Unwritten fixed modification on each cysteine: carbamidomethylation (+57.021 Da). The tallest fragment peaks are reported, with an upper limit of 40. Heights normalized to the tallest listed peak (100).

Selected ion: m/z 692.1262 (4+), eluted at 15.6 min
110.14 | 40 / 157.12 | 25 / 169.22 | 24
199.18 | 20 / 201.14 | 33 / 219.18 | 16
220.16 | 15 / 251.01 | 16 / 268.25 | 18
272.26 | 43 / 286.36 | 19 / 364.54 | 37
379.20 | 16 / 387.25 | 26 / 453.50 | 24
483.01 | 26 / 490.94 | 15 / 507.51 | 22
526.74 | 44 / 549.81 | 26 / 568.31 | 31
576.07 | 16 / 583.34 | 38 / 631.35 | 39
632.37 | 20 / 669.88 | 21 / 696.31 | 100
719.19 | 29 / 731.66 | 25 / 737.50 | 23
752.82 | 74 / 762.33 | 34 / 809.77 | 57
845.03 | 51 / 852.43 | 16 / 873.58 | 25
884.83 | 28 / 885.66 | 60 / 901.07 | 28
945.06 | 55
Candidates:
* IDGITIHQSLAIIEYLEETRPTPR (probable, 90%)
Modified residues: none
Calculated monoisotopic mass: 2764.4759 Da
Intensity explained: 28%
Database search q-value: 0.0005
Measured neutral mass: 2764.476 Da
Explained peaks: y2 at 272.26, y6^2+ at 364.54, y9^2+ at 549.81, y15^2+ at 901.07, y23^3+ at 884.83, y1-H2O at 157.12, b3-H2O at 268.25, a2 at 201.14, y12^2+ or b14^2+ at 752.82, imm(H) at 110.14

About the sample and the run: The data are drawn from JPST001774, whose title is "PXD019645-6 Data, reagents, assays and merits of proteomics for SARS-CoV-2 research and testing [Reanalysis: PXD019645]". Cell line lysates digested to peptides, analysed on an Orbitrap Fusion Lumos; includes stable isotope labelled and PRM assays; these runs are reprocessed search results. Cleavage enzyme: trypsin. Spectra were acquired on Orbitrap Fusion Lumos. Expect fragment mass errors of up to 0.5 m/z.